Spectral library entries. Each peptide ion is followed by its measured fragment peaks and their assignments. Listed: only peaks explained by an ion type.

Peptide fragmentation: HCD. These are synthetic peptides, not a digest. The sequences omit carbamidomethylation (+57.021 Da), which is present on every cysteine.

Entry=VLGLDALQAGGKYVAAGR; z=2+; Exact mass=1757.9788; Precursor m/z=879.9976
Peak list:
171.11	0.21 internal LG
175.12	0.15 y1
185.16	0.21 a2
213.16	0.19 b2
232.14	0.13 y2
270.18	0.72 b3
303.18	0.13 y3
355.27	0.19 a4
374.21	0.23 y4
383.27	0.15 b4
569.33	0.31 b6
631.35	0.27 y13^2+
636.35	0.30 y6
682.41	0.14 b7
688.87	0.17 y14^2+
773.92	0.81 y16^2+
810.48	0.16 b8
821.47	0.17 y8
830.46	0.17 y17^2+
870.99	0.25 precursor-H2O^2+
871.50	0.34 precursor-NH3^2+
949.52	1.00 y10
1077.58	0.99 y11
1190.66	0.47 y12
1261.70	0.18 y13
1546.84	0.14 y16
$$$$
Probability correct: 99%

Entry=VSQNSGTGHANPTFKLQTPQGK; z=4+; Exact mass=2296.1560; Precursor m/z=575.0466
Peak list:
129.10	0.58 y1-H2O
159.11	0.50 a2
187.11	0.44 b2
204.13	0.30 y2
216.10	0.66 internal SQ
429.25	0.61 y4
450.27	0.18 y8^2+
530.29	0.41 y5
594.65	0.34 y17^3+
594.98	0.41 y17^3+ isotope
622.85	0.44 y11^2+
623.66	0.47 y18^3+
623.99	0.61 y18^3+ isotope
641.33	0.17 y6-NH3
656.00	0.35 b19^3+
658.35	0.33 y6
661.67	0.76 y19^3+
698.69	1.00 b20^3+
704.36	0.19 y20^3+
715.39	0.26 y13^2+
733.37	0.65 y21^3+
771.44	0.53 y7
812.44	0.27 y15^2+
891.46	0.35 y17^2+
899.53	0.21 y8
934.98	0.30 y18^2+
983.50	0.19 b19^2+
992.01	0.48 y19^2+
1046.59	0.18 y9
$$$$
Probability correct: 99%

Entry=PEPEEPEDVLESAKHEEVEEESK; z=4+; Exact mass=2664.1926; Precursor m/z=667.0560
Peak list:
110.07	0.24 imm. H
129.10	0.52 y1-H2O
147.11	0.25 y1
199.11	0.85 a2
227.10	1.00 b2
234.14	0.37 y2
342.13	0.42 internal PED
356.15	0.60 internal EPE
558.25	0.24 y9^2+
582.24	0.62 b5
697.27	0.17 internal PEEPED
701.33	0.35 y12^2+
756.84	0.32 y13-H2O^2+
765.85	0.48 y13^2+
813.71	0.31 y21^3+
822.39	0.69 y14^2+
871.93	0.21 y15^2+
923.35	0.41 b8
929.44	0.22 y16^2+
929.94	0.33 y16^2+ isotope
978.42	0.17 y8
1042.49	0.46 y18^2+
$$$$
Probability correct: 98%